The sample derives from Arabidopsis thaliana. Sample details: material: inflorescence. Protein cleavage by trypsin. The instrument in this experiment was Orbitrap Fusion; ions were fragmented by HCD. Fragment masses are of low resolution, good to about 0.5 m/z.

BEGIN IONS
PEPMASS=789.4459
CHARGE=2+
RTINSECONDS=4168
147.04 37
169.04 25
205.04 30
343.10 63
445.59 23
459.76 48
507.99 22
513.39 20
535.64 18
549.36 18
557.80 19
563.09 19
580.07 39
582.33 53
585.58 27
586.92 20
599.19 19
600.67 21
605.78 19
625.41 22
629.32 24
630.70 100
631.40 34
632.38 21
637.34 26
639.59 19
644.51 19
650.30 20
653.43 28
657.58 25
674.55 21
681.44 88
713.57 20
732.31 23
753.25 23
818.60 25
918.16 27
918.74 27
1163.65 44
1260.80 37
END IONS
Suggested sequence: FGLPPFTHPAGLPVK
Probability: 0.99
Modifications: none | Error: +0.4 ppm | Share of listed intensity explained: 41% | Bonds covered: 8 of 14 | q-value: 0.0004 | Observed mass: 1576.877 Da | Order not fixed by the main ion series: F1-G2, P5-T7, P9-A10, G11-L12, P13-V14
Identified fragments: [(147.04, "y1"), (205.04, "b2"), (343.10, "y3"), (513.39, "y5"), (582.33, "y11++"), (630.70, "y12++"), (681.44, "y7"), (818.60, "y8"), (1163.65, "y11"), (1260.80, "y12")]